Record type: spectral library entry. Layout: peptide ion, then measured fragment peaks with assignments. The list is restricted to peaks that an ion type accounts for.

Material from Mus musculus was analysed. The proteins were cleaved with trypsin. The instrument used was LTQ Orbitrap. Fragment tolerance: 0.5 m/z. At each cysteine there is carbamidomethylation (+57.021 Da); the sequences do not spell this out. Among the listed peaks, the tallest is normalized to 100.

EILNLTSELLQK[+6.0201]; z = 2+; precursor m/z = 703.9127
281.18 10 y2+
394.26 29 y3+
452.17 10 b4-H2O+
507.35 32 y4+
565.47 39 b5-H2O+
583.11 35 y10++
618.42 18 y5-H2O+
636.41 16 y5+
666.31 28 b6-H2O+
684.40 9 b6+
694.48 51 p-H2O++
723.66 39 y6+
824.65 100 y7+
882.41 10 b8-H2O+
900.45 13 b8+
937.79 19 y8+
995.51 16 b9-H2O+
1013.48 19 b9+
1051.69 32 y9+
1164.90 19 y10+
1254.78 10 b11+
P(correct): 99%

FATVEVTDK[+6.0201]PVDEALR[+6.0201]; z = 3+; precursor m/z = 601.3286
219.17 4 b2+
401.22 7 b4-H2O+
403.20 16 y7++
419.24 3 b4+
470.38 4 y8++
494.31 8 y4+
495.15 3 y4+ M+1
522.70 83 y14-H2O+++
527.78 5 y9++
548.33 3 b5+
578.38 19 y10++
592.21 16 y5-NH3+
593.15 6 y5-NH3+ M+1
609.45 5 y5+
627.91 24 y11++
683.51 8 y12-H2O++
692.40 54 y12++
742.08 19 y13++
783.47 8 y14-H2O++
792.57 100 y14++
805.66 10 y7+
819.04 12 y15-H2O++
828.15 6 y15++
997.51 6 b9+
P(correct): 99%

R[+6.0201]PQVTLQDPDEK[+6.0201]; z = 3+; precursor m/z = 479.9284
260.17 10 b2+
282.21 7 y2+
342.23 69 b6-H2O++
351.28 71 b6++
369.24 28 y6++
415.36 100 b7++
425.77 15 y7++
472.86 26 b8++
487.30 13 b4+
494.23 25 y4+
588.45 28 b5+
589.76 8 y10++
609.21 77 y5+
643.39 9 b11++
701.44 25 b6+
737.56 68 y6+
829.68 6 b7+
850.50 11 y7+
951.54 4 y8+
P(correct): 99%